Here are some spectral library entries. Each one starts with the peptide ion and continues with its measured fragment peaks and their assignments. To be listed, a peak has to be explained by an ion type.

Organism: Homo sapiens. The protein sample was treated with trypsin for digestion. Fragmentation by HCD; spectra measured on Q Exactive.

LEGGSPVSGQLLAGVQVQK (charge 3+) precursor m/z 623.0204
129.103|69 [y1-H2O+]
130.087|23 [y1-NH3+]
147.114|41 [y1+]
215.140|30 [a2+]
228.136|27 [internal AGV]
242.151|9 [internal LAG]
243.136|26 [b2+]
257.163|19 [y2-H2O+]
258.147|24 [y2-NH3+]
273.121|9 [internal SGQ]
275.174|18 [y2+]
285.156|29 [internal GVQ]
356.196|22 [internal QVQ]
374.242|25 [y3+]
455.262|9 [internal VQVQ]
502.301|17 [y4+]
640.335|30 [b7+]
658.394|83 [y6+]
729.431|100 [y7+]
842.517|51 [y8+]
894.438|22 [b10-H2O+]
912.447|40 [b10+]
1025.531|28 [b11+]
Estimated confidence: 0.99